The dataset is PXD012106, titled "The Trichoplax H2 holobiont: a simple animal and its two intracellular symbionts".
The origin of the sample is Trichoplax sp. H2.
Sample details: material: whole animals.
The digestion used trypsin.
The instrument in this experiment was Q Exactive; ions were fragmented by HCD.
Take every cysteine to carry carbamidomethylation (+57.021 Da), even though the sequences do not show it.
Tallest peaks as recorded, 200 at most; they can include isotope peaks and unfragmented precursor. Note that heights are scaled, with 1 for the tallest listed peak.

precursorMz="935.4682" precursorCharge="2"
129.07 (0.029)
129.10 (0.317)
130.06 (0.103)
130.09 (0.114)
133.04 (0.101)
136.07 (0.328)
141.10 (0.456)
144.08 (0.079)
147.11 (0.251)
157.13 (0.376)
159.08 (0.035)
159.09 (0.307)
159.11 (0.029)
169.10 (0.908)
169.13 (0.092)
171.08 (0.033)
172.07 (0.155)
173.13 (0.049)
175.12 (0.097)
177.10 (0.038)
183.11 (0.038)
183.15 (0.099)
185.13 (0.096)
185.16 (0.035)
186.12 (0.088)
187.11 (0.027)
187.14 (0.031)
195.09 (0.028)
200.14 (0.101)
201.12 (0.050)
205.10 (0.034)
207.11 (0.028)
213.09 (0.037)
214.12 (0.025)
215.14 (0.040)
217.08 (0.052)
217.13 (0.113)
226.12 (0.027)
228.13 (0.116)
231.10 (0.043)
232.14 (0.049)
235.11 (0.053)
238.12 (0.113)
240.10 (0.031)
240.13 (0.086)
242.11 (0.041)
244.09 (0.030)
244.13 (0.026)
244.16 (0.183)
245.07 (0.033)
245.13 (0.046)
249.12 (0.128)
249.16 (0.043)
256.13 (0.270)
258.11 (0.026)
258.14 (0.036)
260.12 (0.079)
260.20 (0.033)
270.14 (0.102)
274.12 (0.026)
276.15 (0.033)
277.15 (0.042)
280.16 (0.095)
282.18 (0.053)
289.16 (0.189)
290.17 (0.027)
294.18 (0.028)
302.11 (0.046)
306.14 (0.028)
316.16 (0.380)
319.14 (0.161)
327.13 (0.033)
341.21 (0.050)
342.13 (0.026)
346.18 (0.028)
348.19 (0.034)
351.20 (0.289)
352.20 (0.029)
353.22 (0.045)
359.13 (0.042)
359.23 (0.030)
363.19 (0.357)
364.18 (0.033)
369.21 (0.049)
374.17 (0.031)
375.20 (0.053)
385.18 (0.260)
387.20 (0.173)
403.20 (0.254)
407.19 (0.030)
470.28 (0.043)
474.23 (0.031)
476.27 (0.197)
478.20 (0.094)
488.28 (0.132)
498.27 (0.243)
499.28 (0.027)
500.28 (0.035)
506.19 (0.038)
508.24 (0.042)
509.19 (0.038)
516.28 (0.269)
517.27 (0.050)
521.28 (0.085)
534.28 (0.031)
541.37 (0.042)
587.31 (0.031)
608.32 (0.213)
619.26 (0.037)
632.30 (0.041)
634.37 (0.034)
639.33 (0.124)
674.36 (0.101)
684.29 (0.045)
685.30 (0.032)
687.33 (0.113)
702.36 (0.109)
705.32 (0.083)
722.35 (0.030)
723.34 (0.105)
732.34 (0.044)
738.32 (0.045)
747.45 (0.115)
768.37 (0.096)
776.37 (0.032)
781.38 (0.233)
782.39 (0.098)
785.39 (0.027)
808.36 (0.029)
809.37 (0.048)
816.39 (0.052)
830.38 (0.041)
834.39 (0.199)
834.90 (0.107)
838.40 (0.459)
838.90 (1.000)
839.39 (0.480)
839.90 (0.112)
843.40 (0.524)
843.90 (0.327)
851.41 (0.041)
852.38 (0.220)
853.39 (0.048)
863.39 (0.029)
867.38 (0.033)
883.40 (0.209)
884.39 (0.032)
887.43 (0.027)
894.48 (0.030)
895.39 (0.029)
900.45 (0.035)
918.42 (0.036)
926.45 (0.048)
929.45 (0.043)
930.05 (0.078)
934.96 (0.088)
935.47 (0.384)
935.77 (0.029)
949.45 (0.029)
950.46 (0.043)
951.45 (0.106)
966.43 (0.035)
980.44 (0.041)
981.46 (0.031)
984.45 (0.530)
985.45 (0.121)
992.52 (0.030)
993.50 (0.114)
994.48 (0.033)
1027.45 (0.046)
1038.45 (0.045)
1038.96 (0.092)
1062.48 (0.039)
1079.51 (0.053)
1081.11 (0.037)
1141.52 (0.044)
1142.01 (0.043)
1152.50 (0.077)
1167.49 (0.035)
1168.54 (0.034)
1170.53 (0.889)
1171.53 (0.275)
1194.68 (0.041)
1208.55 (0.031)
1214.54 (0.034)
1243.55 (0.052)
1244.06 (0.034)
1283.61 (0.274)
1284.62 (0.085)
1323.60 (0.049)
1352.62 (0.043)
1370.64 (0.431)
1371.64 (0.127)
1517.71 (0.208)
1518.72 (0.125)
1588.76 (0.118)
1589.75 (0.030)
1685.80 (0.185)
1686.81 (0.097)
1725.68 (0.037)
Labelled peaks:
y_1+ +K: 147.11
y_2+ +E: 276.15
y_3+ +S: 363.19
y_4+ +L: 476.27
y_5+ +Y: 639.33
y_6+ +E: 768.37
y_7+ +D: 883.40
y_8+ +T: 984.45
y_9+ +W: 1170.53
y_10+ +L: 1283.61
y_11+ +S: 1370.64
y_12+ +F: 1517.71
y_14+ +PA: 1685.80
y_14++: 843.40
b_2+ +AI: 185.13
b_3+ +P: 282.18
b_4+ +A: 353.22
b_5+ +F: 500.28
b_6+ +S: 587.31
y_1-H2O+: 129.10
y_1-NH3+: 130.09
y_2-H2O+: 258.14
y_8-H2O+: 966.43
y_11-H2O+: 1352.62
y_14-H2O++: 834.39
a_2+: 157.13
precursor-H2O++: 926.45
int(AFS): 306.14
int(PAF): 316.16
int(YLS-H2O): 346.18
int(FSL): 348.19
int(YLS): 364.18
int(SLW): 387.20
int(PAFS): 403.20
int(TDEY): 509.19
int(PAFSL): 516.28
int(PAFSLW): 702.36
Imm-Y: 136.07
Imm-W: 159.09
y_14-H2O++ isotope: 834.90
y_14++ isotope: 843.90
y_8+ isotope: 985.45
y_9+ isotope: 1171.53
y_10+ isotope: 1284.62
y_11+ isotope: 1371.64
y_12+ isotope: 1518.72
y_14+ isotope: 1686.81
Suggested sequence: AIPAFSLWTDEYLSEK
Certainty: 99%
Modified residues: none
Formula: C88H128N18O27
Monoisotopic mass: 1868.9196 Da
Bond coverage: 14 of 15
Neutral mass: 1868.922 Da